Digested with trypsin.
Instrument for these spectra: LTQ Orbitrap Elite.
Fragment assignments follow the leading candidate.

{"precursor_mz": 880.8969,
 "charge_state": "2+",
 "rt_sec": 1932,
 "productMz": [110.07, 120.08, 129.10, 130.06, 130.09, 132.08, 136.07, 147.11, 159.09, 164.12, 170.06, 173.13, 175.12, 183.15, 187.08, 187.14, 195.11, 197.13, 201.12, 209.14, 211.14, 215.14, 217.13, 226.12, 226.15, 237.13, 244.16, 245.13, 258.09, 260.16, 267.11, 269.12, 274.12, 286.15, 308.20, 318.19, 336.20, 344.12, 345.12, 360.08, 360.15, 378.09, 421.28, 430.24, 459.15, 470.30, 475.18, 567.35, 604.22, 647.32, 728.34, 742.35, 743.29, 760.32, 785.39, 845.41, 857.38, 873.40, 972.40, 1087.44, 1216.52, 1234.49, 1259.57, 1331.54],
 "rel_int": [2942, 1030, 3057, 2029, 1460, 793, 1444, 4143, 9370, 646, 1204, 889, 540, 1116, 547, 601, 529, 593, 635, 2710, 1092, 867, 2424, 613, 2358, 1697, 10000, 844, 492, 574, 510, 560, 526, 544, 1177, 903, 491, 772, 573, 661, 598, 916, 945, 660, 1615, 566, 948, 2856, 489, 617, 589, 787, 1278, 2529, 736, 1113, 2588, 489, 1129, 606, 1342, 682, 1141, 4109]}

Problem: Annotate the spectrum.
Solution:
120.08,imm. F
129.10,y(1)-H2O
130.09,y(1)-NH3
147.11,y(1)
159.09,imm. W
183.15,int. IP-CO
211.14,int. IP
217.13,a(2)
226.15,y(2)-H2O
244.16,y(2)
245.13,b(2)
286.15,int. ER
344.12,int. PMD
360.15,b(3)
430.24,y(3)
459.15,int. PMDD
475.18,b(4)
604.22,b(5)
743.29,b(6)-NH3
760.32,b(6)
845.41,a(7)
873.40,b(7)
1216.52,b(10)
1331.54,b(11)

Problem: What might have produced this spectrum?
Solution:
1) PFDDERIPMDDWPK | high, 99%

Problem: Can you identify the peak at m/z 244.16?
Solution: Assignment for m/z 244.16: y(2), i.e. the last 2 residues (PK), charge 1+.